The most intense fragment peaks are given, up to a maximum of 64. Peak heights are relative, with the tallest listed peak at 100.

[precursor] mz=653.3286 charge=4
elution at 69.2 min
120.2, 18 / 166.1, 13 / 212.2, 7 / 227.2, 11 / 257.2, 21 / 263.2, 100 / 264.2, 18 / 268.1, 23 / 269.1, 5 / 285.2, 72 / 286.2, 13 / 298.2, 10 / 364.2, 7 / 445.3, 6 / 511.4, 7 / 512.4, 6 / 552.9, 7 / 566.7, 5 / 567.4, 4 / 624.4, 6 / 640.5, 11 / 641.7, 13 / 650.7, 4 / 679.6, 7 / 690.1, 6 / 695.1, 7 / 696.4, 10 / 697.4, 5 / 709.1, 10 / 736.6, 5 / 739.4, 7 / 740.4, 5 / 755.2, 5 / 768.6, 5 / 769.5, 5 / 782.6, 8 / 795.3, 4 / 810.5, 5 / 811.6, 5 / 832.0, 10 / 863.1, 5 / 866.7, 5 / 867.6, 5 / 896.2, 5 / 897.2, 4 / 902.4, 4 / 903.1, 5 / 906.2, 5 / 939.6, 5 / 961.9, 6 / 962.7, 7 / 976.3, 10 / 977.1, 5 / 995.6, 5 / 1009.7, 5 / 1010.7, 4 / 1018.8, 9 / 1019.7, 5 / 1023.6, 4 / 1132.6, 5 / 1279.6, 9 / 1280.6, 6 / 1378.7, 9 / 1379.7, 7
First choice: FHPEHFLDAQGHFVKPEAFLPF 0.99
Theoretical neutral mass: 2609.2856 Da
Mass error: -0.1 ppm
Share of listed intensity explained: 48%
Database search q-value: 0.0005
Observed mass: 2609.285 Da
Specificity: one end was not made by the enzyme
Order not fixed by the main ion series: F1-H2, P3-E4, H5-F6, L7-D8, A9-G11, P16-L20
Annotation:
- 120.2: immonium F
- 166.1: y1
- 257.2: a2
- 263.2: y2
- 285.2: b2
- 364.2: b3-H2O
- 511.4: b4
- 640.5: b11++
- 709.1: b12++
- 782.6: b13++
- 795.3: b6
- 832.0: b14++
- 896.2: b15++
- 1023.6: b8
- 1279.6: b11
- 1280.6: b11 isotope

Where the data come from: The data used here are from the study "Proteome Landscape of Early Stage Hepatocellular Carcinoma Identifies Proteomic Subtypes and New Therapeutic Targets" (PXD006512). organism=Homo sapiens. The proteins had been digested by trypsin. Instrument used: Orbitrap Fusion. Fragmentation used: HCD. MS2 resolution: low (0.5 m/z tolerance).